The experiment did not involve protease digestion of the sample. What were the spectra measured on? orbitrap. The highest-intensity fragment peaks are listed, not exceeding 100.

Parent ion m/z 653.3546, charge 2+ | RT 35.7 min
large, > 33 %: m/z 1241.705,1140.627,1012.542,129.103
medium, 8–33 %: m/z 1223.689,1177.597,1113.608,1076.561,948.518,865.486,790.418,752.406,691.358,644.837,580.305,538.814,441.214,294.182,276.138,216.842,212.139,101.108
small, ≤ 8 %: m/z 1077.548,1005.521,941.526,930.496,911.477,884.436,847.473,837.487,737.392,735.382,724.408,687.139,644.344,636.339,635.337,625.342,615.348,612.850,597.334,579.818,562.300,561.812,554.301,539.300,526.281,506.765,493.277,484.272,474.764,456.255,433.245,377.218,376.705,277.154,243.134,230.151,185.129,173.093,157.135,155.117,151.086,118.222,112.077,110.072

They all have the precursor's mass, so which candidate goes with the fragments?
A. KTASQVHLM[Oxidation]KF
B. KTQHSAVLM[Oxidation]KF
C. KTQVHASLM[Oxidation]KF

Best fit: A
Matching the b and y ions to the spectrum gives 17 for A, 14 for B and 13 for C.

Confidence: 99%
Identified fragments:
* 101.11 = a1
* 110.07 = immonium H
* 173.09 = internal TA
* 212.14 = b2-H2O
* 230.15 = b2
* 276.14 = internal M[Oxidation]K
* 277.15 = y2-NH3
* 294.18 = y2
* 376.71 = b7 2+
* 377.22 = y3-CH4SO
* 433.25 = b8 2+
* 441.21 = y3
* 506.77 = b9 2+
* 526.28 = internal HLM[Oxidation]K
* 554.30 = y4
* 561.81 = b10-H2O 2+
* 562.30 = b10-NH3 2+
* 580.31 = y10-H2O 2+
* 597.33 = b6-H2O
* 615.35 = b6
* 644.34 = precursor-H2O 2+
* 644.84 = precursor-NH3 2+
* 691.36 = y5
* 724.41 = a7
* 735.38 = b7-NH3
* 752.41 = b7
* 790.42 = y6
* 847.47 = b8-H2O
* 865.49 = b8
* 941.53 = y8-CH4SO
* 1005.52 = y8
* 1012.54 = b9
* 1076.56 = y9
* 1113.61 = y10-CH4SO
* 1140.63 = b10
* 1177.60 = y10